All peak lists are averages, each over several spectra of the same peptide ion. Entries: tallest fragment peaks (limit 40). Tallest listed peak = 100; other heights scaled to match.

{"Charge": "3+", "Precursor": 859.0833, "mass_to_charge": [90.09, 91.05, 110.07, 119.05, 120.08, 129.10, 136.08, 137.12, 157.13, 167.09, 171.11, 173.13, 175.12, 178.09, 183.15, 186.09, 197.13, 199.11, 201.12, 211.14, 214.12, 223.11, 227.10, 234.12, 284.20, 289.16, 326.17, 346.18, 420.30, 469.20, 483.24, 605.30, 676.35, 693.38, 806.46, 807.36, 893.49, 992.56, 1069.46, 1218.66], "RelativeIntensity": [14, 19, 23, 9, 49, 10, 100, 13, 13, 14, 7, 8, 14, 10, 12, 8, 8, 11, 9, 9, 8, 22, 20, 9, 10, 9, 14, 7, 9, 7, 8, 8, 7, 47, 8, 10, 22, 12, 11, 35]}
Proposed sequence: VGKTELCKALANFMFDSDEAMVR
Confidence in the match: 0.60
Interpreted peaks: imm. F 120.08; a2 129.10; y1 175.12; y5 605.30; y7 807.36; y9 1069.46

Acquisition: The origin of the sample is Escherichia coli. Note that fragmentation was by HCD.